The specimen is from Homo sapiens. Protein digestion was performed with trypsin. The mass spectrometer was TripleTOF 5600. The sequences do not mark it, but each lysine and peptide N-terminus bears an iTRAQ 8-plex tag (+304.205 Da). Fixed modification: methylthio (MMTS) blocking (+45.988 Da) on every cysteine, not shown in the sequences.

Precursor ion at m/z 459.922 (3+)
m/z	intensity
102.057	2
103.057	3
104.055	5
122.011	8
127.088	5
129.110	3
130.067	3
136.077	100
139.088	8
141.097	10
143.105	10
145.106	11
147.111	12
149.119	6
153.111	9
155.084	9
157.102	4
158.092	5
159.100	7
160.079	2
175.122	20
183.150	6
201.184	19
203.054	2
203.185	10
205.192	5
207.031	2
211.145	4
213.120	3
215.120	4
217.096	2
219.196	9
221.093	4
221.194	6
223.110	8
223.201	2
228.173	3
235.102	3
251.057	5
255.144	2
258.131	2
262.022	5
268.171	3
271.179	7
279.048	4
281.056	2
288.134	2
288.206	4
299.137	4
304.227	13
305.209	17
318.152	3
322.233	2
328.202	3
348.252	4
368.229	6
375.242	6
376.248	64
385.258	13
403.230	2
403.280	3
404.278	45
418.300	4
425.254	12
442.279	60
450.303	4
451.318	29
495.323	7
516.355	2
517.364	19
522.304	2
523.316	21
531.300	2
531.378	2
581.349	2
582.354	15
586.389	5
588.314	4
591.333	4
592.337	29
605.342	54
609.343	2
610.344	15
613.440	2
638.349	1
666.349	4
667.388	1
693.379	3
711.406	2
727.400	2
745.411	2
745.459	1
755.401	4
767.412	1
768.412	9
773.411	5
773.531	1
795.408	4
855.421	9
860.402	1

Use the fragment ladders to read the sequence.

The neutral mass calculated from the precursor m/z 459.922 and charge 3+ is 1376.744 Da.

y series, reading in from the C-terminus, initial value water plus a proton (19.018):
y1 175.122: +156.104 = R
y2 288.206: +113.084 = L/I
y3 385.258: +97.052 = P
y4 442.279: +57.021 = G
y5 605.342: +163.063 = Y
y6 768.412: +163.070 = Y
Last y ion to MH+: 609.34 = a gap, not read here

b-ion ladder, read starting at the N-terminus, from a single proton (1.007):
b1 376.248: +375.241 = A with the terminal +304.21
b2 523.316: +147.068 = F
b3 610.344: +87.028 = S
b4 773.411: +163.067 = Y

matched_peptide = AFSYYGPLR; calculated_mass = 1376.740 Da. The ladders do not distinguish L from I.

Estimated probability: 99%
What each peak is:
y1+ 175.122
y2+ 288.206
y3+ 385.258
y4+ 442.279
y5+ 605.342
y6+ 768.412
y7+ 855.421
b1+ 376.248
b2+ 523.316
b3+ 610.344
b4+ 773.411
y1-NH3+ 158.092
y2-NH3+ 271.179
y3-NH3+ 368.229
y4-NH3+ 425.254
y5-NH3+ 588.314
b3-H2O+ 592.337
b4-H2O+ 755.401
a1+ 348.252
a2+ 495.323
a3+ 582.354
int. GP-CO 127.088
int. GP 155.084
int. PL-CO 183.150
int. PL 211.145
int. YG 221.093
Y immonium 136.077